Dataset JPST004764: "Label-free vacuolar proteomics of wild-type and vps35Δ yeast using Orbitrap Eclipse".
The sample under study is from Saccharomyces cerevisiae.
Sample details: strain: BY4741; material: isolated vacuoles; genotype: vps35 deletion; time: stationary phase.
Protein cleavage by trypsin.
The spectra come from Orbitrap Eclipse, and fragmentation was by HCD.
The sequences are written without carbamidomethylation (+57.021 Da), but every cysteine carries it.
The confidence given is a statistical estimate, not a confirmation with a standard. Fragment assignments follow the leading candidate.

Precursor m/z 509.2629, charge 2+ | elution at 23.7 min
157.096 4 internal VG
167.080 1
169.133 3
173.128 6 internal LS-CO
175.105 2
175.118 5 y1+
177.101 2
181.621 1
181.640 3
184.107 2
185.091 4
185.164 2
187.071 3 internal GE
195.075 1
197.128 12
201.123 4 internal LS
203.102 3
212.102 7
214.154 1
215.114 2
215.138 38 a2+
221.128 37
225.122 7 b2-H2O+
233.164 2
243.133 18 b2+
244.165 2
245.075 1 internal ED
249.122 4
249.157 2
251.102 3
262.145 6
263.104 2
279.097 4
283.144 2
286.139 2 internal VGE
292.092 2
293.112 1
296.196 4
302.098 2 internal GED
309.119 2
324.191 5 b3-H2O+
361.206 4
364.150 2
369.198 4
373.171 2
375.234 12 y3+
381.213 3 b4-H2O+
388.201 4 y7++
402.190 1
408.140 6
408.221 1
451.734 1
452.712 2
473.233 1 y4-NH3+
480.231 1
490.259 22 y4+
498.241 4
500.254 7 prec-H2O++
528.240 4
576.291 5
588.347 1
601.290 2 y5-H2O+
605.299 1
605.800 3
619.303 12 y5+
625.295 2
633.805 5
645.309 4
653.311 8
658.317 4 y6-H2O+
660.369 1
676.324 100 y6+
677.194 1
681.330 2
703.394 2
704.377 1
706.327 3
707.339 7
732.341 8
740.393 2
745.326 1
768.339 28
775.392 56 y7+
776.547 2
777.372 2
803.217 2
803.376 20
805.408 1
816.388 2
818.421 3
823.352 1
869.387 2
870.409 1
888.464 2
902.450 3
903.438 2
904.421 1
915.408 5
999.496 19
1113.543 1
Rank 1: ELVGEDLSR
How sure: very high, 99%
Mods: none
Error: -2.5 ppm
Intensity explained: 51%
Bond coverage: 6 of 8
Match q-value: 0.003
Neutral mass: 1016.511 Da
Specificity: one end was not made by the enzyme
Order not fixed by the main ion series: E1-L2, L7-S8